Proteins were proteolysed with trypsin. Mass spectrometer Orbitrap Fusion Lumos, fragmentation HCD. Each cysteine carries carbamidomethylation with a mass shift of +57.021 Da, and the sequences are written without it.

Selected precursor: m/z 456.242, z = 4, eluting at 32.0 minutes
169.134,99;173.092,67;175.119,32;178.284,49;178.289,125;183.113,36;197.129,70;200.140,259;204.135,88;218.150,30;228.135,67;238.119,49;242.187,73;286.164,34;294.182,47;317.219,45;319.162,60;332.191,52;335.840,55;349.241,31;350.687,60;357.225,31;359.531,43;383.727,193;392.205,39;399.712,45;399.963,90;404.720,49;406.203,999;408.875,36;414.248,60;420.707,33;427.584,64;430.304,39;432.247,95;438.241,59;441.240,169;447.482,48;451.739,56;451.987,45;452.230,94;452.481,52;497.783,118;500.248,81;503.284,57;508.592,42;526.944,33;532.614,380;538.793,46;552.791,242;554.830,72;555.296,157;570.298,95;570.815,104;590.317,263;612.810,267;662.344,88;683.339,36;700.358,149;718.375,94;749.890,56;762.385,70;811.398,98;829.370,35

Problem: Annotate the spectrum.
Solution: 406.203 [b7 2+] | 590.317 [y6] | 552.791 [b10 2+] | 700.358 [y7-H2O] | 811.398 [b7] | 432.247 [y4] | 718.375 [y7] | 204.135 [y2] | 350.687 [y7-H2O 2+] | 319.162 [y3] | 503.284 [y5] | 451.739 [prec-H2O 4+] | 335.840 [b9 3+] | 294.182 [internal PPV] | 451.987 [prec-NH3 4+] | 683.339 [b6] | 286.164 [b2-H2O]

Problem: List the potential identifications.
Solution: RFNHGAQPPVQSALDGK
Conf.: very high, 99%

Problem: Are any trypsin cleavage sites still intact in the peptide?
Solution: 1, located after R1.